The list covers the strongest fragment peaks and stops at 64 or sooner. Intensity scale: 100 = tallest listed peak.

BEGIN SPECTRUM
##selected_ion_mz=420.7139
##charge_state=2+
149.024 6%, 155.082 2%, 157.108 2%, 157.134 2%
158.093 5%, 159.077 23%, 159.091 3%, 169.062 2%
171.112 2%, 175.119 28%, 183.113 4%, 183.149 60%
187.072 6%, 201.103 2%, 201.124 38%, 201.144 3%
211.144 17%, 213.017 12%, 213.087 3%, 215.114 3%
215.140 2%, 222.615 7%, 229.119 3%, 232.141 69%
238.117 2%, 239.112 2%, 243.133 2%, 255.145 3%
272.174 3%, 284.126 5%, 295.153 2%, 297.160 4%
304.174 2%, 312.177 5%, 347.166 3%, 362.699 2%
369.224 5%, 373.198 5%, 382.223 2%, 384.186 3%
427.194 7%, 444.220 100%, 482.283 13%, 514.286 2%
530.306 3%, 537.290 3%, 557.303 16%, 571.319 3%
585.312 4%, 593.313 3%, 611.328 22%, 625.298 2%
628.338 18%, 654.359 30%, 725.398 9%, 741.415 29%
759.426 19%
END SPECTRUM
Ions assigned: {"175.119": "y1", "232.141": "y2", "347.166": "y3", "444.220": "y4", "222.615": "y4^2+", "557.303": "y5", "654.359": "y6", "725.398": "y7", "187.072": "b2", "284.126": "b3", "157.108": "y1-H2O", "158.093": "y1-NH3", "215.114": "y2-NH3", "427.194": "y4-NH3", "169.062": "b2-H2O", "159.077": "a2", "183.149": "int(PL-CO)", "211.144": "int(PL)", "213.087": "int(PD)"}
Proposed peptide: DAPLPDGR (confidence 0.99)
Chemical formula: C35H57N11O13; Calculated mass: 839.4137 Da; Bond coverage: 7 of 7; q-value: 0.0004; Protein's organism: Homo sapiens

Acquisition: The biological source of the sample is Homo sapiens. Sample conditions: material: cells; extract: streptavidin pull-down of biotinylated proteins. Peptides were generated by digestion with trypsin. Data were collected on Q Exactive HF. Note that fragments of known charge are reported as if singly charged.